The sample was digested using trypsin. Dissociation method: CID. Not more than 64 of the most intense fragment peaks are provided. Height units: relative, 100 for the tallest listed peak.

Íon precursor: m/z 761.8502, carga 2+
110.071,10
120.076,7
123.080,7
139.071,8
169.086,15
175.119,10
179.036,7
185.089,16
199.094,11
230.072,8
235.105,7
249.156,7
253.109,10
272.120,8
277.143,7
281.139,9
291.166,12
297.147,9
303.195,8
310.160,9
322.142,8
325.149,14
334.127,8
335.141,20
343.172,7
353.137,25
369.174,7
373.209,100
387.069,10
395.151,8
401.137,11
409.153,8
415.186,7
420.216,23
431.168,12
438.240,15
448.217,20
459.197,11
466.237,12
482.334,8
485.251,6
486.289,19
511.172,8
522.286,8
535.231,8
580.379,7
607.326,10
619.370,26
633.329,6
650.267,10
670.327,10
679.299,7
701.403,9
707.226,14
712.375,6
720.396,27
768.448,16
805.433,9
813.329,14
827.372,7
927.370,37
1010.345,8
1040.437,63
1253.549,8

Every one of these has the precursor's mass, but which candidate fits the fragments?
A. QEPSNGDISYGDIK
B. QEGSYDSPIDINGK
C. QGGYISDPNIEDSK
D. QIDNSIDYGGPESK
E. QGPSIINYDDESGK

E; QGPSIINYDDESGK. Tally of matched b and y ions: 0 for A, 0 for B, 0 for C, 1 for D and 7 for E.

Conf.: 0.99
Annotation: 291.166 -> y3, 420.216 -> y4, 535.231 -> y5, 650.267 -> y6, 813.329 -> y7, 927.370 -> y8, 1040.437 -> y9, 466.237 -> b5-NH3